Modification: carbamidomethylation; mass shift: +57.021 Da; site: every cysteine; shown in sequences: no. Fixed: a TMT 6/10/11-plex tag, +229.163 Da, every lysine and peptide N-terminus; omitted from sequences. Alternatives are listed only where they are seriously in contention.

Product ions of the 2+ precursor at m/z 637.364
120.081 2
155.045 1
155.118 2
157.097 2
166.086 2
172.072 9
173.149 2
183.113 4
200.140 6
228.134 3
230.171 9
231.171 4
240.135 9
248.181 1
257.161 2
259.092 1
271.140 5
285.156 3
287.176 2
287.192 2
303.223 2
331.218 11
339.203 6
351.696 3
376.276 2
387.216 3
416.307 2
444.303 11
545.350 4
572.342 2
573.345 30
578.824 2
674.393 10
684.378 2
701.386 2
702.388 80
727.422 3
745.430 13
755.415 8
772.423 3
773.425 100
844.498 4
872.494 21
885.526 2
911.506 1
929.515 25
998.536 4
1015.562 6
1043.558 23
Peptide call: TLEEAVGNIV
Match confidence: very high, 99%
Modified residues: only the fixed ones
Theoretical neutral mass: 1272.7128 Da
Bonds covered: 8 of 9
From protein: Coatomer subunit gamma-1 (COPG1, Q9Y678)
Residues: 796-805
Species: Homo sapiens
Observed mass: 1272.713 Da
Termini: one end was not made by the enzyme
Residues the ladder does not order: I9-V10
Annotation: 157.097 [VG internal], 172.072 [GN internal], 200.140 [NI-CO internal], 228.134 [NI internal], 230.171 [cleaved tag], 231.171 [y2], 259.092 [EE internal], 271.140 [VGN internal], 285.156 [GNI internal], 303.223 [a1], 331.218 [b1], 416.307 [a2], 444.303 [b2], 545.350 [a3], 572.342 [y6], 573.345 [b3], 674.393 [a4], 684.378 [b4-H2O], 701.386 [y7], 702.388 [b4], 745.430 [a5], 755.415 [b5-H2O], 773.425 [b5], 844.498 [a6], 872.494 [b6], 911.506 [b7-H2O], 929.515 [b7], 1015.562 [a8], 1043.558 [b8]

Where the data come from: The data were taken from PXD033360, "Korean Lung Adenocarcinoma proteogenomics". The analysed material came from Homo sapiens. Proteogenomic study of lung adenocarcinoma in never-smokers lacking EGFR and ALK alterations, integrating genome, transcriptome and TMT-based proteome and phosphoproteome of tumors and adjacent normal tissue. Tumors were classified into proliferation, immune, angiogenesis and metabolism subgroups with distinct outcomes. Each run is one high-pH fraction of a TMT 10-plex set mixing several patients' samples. Recorded for this sample: material: lung tissue; clinical group: never-smoker lung adenocarcinoma without EGFR or ALK alteration; extract: tryptic peptides, high-pH reversed-phase fraction, global proteome; fraction: 7. The digest was prepared with trypsin. Mass spectrometer: Q Exactive. Fragmentation method: HCD.